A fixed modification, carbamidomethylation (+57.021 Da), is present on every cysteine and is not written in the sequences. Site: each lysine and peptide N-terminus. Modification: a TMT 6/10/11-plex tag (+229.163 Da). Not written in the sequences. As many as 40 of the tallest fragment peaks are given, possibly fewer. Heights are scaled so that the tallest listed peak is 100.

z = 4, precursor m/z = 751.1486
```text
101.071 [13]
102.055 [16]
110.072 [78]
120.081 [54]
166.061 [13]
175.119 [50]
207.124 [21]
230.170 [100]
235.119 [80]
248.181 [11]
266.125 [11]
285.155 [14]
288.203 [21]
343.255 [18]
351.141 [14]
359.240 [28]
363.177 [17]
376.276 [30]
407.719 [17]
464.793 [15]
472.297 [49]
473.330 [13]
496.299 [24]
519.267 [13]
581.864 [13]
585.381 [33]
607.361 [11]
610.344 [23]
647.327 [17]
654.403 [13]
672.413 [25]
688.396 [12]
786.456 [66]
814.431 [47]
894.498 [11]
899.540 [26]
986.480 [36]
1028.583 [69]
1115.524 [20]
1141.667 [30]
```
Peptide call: LELSNLEIPHQGVQVEGDGFNHAIR
How sure: very strong
Modified residues: only the fixed ones; Monoisotopic mass: 3000.5620 Da; Precursor mass error: +1.1 ppm; Explained intensity: 90%; Order not shown by the fragments: P9-H10, Q11-Q14, G17-D18, G19-F20
Explained peaks: 101.071 -> immonium Q, 102.055 -> immonium E, 110.072 -> immonium H, 120.081 -> immonium F, 175.119 -> y1, 207.124 -> int(PH-CO), 230.170 -> tag ion, 235.119 -> int(PH), 266.125 -> int(HQ), 285.155 -> int(QGV), 288.203 -> y2, 343.255 -> b1, 359.240 -> y3, 363.177 -> int(PHQ), 407.719 -> y7²⁺, 472.297 -> b2, 496.299 -> y4, 519.267 -> int(PHQGV), 585.381 -> b3, 610.344 -> y5, 647.327 -> int(PHQGVQ), 654.403 -> b4-H2O, 672.413 -> b4, 688.396 -> b10²⁺, 786.456 -> b5, 814.431 -> y7, 894.498 -> b14²⁺, 899.540 -> b6, 986.480 -> y9, 1028.583 -> b7, 1115.524 -> y10, 1141.667 -> b8

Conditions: The sample was obtained from Mus musculus. Sample conditions: strain: C57BL/6 background; material: tibialis anterior muscle; health: mixed: healthy and Duchenne muscular dystrophy models; multiplexed genotypes: wild type, mdx, mdx52 (3 mice each); fraction: IEF fraction 66. Proteins were subjected to digestion with trypsin. Which instrument and fragmentation? Q Exactive and HCD.